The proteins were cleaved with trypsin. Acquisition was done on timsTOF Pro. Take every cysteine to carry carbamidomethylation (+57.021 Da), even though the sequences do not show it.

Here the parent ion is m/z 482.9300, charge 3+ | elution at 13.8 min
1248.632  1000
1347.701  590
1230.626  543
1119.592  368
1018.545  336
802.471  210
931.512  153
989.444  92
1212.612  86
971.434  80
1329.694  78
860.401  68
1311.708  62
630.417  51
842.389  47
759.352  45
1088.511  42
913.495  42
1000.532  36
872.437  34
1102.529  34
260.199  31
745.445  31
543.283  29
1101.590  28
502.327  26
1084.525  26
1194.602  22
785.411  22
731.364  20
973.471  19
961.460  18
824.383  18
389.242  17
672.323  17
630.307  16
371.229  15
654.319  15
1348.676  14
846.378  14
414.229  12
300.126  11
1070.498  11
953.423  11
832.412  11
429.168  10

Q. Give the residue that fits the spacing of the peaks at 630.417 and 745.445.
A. The spacing comes out at 115.028. That corresponds to aspartate (D), residue mass 115.027.

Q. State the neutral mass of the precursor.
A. Using (m/z − 1.00728) × 3, the mass is 1445.768 Da.

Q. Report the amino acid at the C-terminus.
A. K, that is, lysine.

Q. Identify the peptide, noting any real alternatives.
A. VVETSEGDKLEIK
Match probability: 99%

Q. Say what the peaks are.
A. 1248.632 y11 | 1347.701 y12 | 1230.626 y11-H2O | 1119.592 y10 | 1018.545 y9 | 802.471 y7 | 931.512 y8 | 1329.694 y12-H2O | 630.417 y5 | 913.495 y8-H2O | 1000.532 y9-H2O | 260.199 y2 | 745.445 y6 | 1101.590 y10-H2O | 502.327 y4 | 389.242 y3 | 371.229 y3-H2O

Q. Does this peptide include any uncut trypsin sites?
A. Count: 1. Location: after K9.

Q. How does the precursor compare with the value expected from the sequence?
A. Computed m/z 482.9277, giving +4.7 ppm error.

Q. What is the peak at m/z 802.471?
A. m/z: 802.471 | Ion: y7 | Description: the last 7 residues (GDKLEIK), charge 1+